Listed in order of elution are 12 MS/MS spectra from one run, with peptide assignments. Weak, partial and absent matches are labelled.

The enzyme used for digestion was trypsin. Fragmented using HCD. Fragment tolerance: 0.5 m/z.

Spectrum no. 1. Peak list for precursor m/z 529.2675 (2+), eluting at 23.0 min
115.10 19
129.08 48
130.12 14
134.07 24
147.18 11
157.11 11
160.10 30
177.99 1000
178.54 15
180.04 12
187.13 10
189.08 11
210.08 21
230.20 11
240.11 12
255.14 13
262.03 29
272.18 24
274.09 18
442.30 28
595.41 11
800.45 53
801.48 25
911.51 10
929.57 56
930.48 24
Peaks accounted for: 929.57 is y9, 800.45 is y8, 442.30 is y4, 801.48 is y8 13C, 930.48 is y9 13C, 272.18 is y2
Rank 1: KEGGEDGIPR (good, 90%)
Monoisotopic mass: 1056.5200 Da

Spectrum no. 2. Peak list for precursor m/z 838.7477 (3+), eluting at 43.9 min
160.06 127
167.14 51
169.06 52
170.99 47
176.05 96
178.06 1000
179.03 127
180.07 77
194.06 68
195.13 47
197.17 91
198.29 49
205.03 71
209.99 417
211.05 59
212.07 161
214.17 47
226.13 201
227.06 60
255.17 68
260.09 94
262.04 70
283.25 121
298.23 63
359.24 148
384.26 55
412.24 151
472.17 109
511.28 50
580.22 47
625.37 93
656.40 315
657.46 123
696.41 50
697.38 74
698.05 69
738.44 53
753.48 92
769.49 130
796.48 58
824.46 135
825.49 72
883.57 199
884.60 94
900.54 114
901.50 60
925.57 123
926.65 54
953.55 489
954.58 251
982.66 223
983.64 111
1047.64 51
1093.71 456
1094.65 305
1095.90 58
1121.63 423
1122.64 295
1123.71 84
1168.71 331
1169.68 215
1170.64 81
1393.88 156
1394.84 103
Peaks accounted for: 953.55 is b9, 1121.63 is b11, 1168.71 is y11, 656.40 is y6, 1122.64 is b11 13C, 954.58 is b9 13C, 982.66 is y9, 1169.68 is y11 13C, 883.57 is y8, 1393.88 is y13, 359.24 is y3, 824.46 is b8, 769.49 is y7, 657.46 is y6 13C, 925.57 is a9, 283.25 is a3, 983.64 is y9 13C, 1394.84 is y13 13C, 884.60 is y8 13C, 625.37 is b5, 753.48 is b7, 197.17 is b2-17, 697.38 is y13^2, 825.49 is b8 13C, 255.17 is y2-17, 796.48 is a8, 696.41 is b6, 214.17 is b2
Rank 1: GRPQE[Carbamidomethyl]AGAEPAPQGEVNLPAESPR (tentative, 45%); something unlisted (tentative, 55%)

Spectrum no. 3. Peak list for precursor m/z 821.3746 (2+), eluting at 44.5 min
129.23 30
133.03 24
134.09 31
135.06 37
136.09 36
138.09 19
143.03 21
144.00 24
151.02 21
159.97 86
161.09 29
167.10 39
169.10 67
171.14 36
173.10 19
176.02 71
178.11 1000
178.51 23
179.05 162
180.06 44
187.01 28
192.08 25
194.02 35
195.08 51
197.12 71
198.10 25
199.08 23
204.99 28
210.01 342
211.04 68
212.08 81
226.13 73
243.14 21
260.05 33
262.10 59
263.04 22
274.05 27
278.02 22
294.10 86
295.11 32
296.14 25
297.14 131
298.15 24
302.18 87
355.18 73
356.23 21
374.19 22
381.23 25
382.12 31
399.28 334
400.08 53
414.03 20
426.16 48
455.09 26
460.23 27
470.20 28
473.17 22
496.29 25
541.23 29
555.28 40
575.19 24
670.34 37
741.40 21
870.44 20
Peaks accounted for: 399.28 is y4, 302.18 is y3, 400.08 is y4 13C, 670.34 is b6, 541.23 is b5, 381.23 is y4-18, 496.29 is y5-17, 741.40 is b7, 870.44 is b8, 173.10 is a2
Rank 1: VTDPQEAEC[Carbamidomethyl]VNPPVS (good, 90%)
Monoisotopic mass: 1640.7352 Da

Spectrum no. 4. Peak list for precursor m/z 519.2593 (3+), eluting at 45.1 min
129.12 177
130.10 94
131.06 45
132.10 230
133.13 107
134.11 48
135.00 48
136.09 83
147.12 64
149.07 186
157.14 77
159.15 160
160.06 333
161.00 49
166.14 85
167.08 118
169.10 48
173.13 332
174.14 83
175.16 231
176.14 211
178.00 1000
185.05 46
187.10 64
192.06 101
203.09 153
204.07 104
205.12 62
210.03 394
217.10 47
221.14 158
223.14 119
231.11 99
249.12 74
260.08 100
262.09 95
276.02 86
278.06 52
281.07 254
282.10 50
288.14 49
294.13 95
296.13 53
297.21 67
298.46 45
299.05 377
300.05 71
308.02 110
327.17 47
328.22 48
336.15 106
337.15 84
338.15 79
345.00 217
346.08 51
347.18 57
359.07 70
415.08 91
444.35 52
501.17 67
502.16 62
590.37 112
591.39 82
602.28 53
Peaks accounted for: -
Rank 1: no confident match

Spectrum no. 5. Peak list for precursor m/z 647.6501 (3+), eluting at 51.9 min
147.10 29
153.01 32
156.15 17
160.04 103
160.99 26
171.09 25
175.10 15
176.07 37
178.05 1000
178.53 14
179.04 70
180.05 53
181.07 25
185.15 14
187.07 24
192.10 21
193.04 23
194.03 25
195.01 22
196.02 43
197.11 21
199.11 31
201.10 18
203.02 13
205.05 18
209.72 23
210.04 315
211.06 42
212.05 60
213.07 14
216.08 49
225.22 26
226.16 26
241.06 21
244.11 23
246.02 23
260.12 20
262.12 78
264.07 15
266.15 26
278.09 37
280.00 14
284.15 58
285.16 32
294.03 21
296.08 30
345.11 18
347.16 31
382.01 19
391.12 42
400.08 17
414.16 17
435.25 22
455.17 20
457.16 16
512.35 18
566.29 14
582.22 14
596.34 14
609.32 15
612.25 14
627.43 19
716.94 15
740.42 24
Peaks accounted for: 284.15 is y2, 216.08 is b2, 147.10 is y1, 740.42 is y6
Rank 1: SQEFHSLEDKLDLDHK (good, 90%)
Monoisotopic mass: 1939.9276 Da

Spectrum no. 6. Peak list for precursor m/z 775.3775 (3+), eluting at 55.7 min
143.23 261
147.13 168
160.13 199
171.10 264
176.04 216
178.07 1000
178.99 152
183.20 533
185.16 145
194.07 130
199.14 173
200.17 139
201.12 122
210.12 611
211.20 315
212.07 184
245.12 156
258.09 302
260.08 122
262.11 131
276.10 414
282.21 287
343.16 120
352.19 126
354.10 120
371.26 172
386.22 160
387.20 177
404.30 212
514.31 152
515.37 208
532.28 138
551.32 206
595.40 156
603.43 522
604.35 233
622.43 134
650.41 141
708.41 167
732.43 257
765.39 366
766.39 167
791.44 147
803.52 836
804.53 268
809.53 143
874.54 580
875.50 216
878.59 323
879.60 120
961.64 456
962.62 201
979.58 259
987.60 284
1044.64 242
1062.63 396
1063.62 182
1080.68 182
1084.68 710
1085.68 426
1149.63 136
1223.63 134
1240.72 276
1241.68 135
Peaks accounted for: 803.52 is y7, 1084.68 is y10, 874.54 is y8, 603.43 is y5, 1085.68 is y10 13C, 276.10 is y2 or b6^2, 1062.63 is b11-18, 765.39 is b8, 878.59 is b9, 987.60 is y9, 1240.72 is b12, 804.53 is y7 13C, 171.10 is b2, 143.23 is a2, 979.58 is b10, 732.43 is y6, 604.35 is y5 13C, 875.50 is y8 13C, 404.30 is y3, 515.37 is y4-17, 551.32 is b6, 1063.62 is b11-18 13C, 1080.68 is b11, 147.13 is y1, 766.39 is b8 13C, 386.22 is y3-18 or a5, 650.41 is b7, 532.28 is y4, 1241.68 is b12 13C, 622.43 is a7, 879.60 is b9 13C
Rank 1: AVAGDHVDLTTC[Carbamidomethyl]PLAAEAQQEK (firm, 99%)
Monoisotopic mass: 2323.1114 Da

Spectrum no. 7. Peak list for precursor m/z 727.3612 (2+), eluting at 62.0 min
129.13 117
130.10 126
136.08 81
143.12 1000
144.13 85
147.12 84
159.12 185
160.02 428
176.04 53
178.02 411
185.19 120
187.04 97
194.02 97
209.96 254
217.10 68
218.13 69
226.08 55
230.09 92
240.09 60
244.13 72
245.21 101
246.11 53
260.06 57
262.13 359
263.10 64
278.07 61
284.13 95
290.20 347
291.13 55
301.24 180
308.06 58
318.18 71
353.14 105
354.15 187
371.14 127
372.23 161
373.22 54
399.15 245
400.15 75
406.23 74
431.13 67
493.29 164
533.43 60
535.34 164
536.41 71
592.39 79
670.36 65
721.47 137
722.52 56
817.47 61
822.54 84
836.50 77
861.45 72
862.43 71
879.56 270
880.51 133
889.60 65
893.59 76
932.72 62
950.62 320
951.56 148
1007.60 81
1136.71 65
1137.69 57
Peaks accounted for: -
Rank 1: unknown

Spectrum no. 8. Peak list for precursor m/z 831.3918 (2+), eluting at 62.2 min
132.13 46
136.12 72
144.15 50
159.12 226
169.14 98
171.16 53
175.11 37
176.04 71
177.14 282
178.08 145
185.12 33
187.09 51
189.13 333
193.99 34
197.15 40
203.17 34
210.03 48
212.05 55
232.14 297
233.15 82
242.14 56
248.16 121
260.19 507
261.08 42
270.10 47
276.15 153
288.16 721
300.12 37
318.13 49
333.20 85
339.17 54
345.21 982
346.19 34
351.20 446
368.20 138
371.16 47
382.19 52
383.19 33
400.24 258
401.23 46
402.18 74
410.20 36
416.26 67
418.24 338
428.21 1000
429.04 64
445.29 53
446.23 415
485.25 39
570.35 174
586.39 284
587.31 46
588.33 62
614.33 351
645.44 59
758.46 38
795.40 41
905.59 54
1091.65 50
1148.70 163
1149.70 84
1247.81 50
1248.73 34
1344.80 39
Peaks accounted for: 428.21 is y5-17, 1148.70 is y12, 1149.70 is y12 13C, 429.04 is y5-17 13C, 645.44 is y7, 905.59 is y9, 445.29 is y5, 1247.81 is y13, 1091.65 is y11, 318.13 is b3, 1344.80 is y14, 758.46 is y8, 300.12 is b3-18, 1248.73 is y13 13C, 203.17 is b2, 185.12 is b2-18
Rank 1: DSDPVGGEFLAEGGGVR (good, 90%)
Monoisotopic mass: 1660.7693 Da

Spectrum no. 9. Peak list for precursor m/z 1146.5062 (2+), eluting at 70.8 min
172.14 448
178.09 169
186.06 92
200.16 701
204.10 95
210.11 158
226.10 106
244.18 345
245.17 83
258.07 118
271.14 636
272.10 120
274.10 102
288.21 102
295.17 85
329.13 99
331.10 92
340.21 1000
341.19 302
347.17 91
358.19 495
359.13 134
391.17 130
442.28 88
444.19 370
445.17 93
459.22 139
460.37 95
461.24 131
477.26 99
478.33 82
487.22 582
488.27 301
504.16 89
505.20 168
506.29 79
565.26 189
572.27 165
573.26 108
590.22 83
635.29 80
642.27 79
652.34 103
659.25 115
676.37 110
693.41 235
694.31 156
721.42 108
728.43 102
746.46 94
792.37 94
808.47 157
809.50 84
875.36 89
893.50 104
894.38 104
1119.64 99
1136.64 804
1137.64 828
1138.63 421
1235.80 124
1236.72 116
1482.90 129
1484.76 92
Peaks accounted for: 340.21 is b4-18, 1137.64 is prec-18^2, 1136.64 is y10, 200.16 is b2, 271.14 is b3, 487.22 is b5-18, 358.19 is b4, 172.14 is a2, 244.18 is y2, 693.41 is y6, 565.26 is y5, 505.20 is b5, 808.47 is y7, 359.13 is b4 13C, 461.24 is y4-17, 391.17 is y3, 676.37 is y6-17, 721.42 is b7-18, 226.10 is y2-18, 894.38 is y16^2, 652.34 is b6, 477.26 is a5, 792.37 is b8-18, 1484.76 is b14, 809.50 is y7 13C, 478.33 is y4
Rank 1: [Carbamidomethyl]-AAASFFSASC[Carbamidomethyl]VPC[Carbamidomethyl]ADQSSFPK (fair, 75%); something unlisted (speculative, 25%)

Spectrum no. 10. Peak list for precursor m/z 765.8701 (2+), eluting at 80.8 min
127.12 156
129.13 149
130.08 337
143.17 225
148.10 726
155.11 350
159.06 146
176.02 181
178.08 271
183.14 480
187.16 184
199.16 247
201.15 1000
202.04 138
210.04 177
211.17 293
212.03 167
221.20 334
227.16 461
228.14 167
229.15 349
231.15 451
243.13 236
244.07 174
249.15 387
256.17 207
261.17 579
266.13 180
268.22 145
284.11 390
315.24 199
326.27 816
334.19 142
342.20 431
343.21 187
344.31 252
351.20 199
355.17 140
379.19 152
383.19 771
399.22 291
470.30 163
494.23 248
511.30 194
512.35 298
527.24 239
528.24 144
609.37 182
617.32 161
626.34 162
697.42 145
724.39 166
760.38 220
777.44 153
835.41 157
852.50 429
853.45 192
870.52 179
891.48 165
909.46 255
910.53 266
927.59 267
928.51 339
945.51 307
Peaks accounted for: 148.10 is y1, 261.17 is y2, 231.15 is b2-18, 249.15 is b2, 221.20 is a2, 945.51 is b9, 927.59 is b9-18, 344.31 is b3-18, 243.13 is y2-18, 760.38 is b7, 870.52 is b8-18, 617.32 is a6, 334.19 is a3
Rank 1: FTLGPEDQGPLDIE (good, 90%)
Monoisotopic mass: 1529.7250 Da

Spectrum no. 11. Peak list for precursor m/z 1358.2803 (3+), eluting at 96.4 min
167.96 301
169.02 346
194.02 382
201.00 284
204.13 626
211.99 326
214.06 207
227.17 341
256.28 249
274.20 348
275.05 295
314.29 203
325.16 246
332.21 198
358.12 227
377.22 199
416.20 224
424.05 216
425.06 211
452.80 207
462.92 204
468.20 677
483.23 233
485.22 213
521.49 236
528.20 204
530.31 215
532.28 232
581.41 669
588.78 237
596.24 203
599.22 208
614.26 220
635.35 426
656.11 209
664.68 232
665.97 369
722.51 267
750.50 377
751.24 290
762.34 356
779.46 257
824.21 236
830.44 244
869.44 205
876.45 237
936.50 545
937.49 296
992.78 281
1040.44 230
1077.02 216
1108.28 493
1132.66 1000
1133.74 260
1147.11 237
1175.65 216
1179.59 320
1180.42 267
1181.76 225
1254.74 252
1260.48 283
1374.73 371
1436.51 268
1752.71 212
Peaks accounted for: 1132.66 is y9, 581.41 is b5-18, 936.50 is y7, 635.35 is y4, 750.50 is y5, 1374.73 is y11, 762.34 is b6, 1179.59 is b9, 937.49 is y7 13C, 1180.42 is b9 13C, 1133.74 is y9 13C, 358.12 is b3, 1175.65 is b19-18^2
Rank 1: EEVLQYC[Carbamidomethyl]QEMYPELQITNVMEANQPVSVDNWC[Carbamidomethyl]R (good, 90%)
Monoisotopic mass: 4071.8111 Da

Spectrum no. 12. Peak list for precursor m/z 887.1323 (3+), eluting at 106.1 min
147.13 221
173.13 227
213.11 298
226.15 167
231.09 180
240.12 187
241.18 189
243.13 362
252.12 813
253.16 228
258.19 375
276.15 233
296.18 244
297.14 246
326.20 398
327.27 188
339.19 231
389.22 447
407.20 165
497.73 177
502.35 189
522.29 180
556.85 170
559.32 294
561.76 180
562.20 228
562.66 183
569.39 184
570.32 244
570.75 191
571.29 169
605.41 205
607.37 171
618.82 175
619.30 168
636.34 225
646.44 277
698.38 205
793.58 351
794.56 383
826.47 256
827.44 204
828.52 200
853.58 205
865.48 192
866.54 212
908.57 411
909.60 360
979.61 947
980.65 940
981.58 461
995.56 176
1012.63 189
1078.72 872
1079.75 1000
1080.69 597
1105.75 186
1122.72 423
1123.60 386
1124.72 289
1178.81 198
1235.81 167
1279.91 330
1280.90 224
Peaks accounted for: 1079.75 is b19^2, 979.61 is y9, 1078.72 is y10, 389.22 is y3, 908.57 is y8, 258.19 is y2-18, 793.58 is y7, 559.32 is y5, 646.44 is y6, 297.14 is b2-17, 296.18 is b2-18, 570.32 is b9^2, 276.15 is y2, 147.13 is y1, 865.48 is b7-17, 502.35 is y4, 995.56 is y18-18^2
Rank 1: [Carbamidomethyl]-QKPQITEEQLETVVADFSGLLEK (speculative, 35%); QK[Carbamidomethyl]PQITEEQLETVVADFSGLLEK (speculative, 30%); QKPQITE[Carbamidomethyl]EQLETVVADFSGLLEK (speculative, 5%); something unlisted (speculative, 30%)